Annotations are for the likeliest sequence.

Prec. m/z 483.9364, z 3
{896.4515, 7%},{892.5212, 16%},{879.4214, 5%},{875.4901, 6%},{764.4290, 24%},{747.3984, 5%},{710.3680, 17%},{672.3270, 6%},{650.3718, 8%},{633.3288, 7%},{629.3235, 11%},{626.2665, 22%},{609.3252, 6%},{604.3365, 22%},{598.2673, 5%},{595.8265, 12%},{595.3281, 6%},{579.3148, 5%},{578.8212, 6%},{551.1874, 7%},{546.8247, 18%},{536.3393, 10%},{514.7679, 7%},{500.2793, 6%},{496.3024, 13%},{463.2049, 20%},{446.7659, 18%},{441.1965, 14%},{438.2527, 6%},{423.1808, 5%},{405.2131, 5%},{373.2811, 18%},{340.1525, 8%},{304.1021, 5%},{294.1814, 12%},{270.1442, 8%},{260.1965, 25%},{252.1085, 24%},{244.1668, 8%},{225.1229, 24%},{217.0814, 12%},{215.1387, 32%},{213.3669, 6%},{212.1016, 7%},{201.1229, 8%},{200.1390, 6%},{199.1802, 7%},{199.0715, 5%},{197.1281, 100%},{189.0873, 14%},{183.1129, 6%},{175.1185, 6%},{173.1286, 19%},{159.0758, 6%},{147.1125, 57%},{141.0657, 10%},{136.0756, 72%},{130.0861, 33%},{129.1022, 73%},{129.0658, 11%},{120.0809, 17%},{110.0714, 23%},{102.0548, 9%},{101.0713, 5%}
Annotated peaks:
y1	147.11
y2	260.20
y3	373.28
y4	536.34
y6	764.43
y7	892.52
y7²⁺	446.77
y8²⁺	496.30
y9²⁺	546.82
y10²⁺	604.34
y1-H2O	129.10
y1-NH3	130.09
y6-NH3	747.40
y7-NH3	875.49
y7-NH3²⁺	438.25
y10-H2O²⁺	595.33
y10-NH3²⁺	595.83
b2-H2O	225.12
b3-H2O	340.15
b4-H2O	441.20
b8-H2O	896.45
a1	102.05
a2	215.14
internal TV-CO	173.13
internal TV-H2O	183.11
internal DT-CO	189.09
internal DT-H2O	199.07
internal TV	201.12
internal DT	217.08
immonium Y	136.08
Ranked matches:
1) ELDTVKNNYLIK [secure]
Elemental formula: C65H108N16O21 | Monoisotopic mass: 1448.7875 Da | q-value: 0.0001 | Protein: DUF2853 domain-containing protein (SAMN05192540_2597, A0A1H4QJM1) | Stretches of unproven order: E1-L2
Probable second peptide in the scan: HNPNYLTSVEFK [z=3] - b2 252.11, y2 294.18, b4 463.20, y5 609.33, b5 626.27, y6 710.37

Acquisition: Species: Maribacter sp. MAR_2009_72. Recorded for this sample: strain: MAR_2009_72 (DSM 29384); material: cells; medium: HaHa_100V with 0.3 g/L casamino acids; treatment: galactose; dose: 2 g/L; time: harvest at OD600 0.25. Protease used: trypsin. MS instrument: Q Exactive HF | fragmentation: HCD.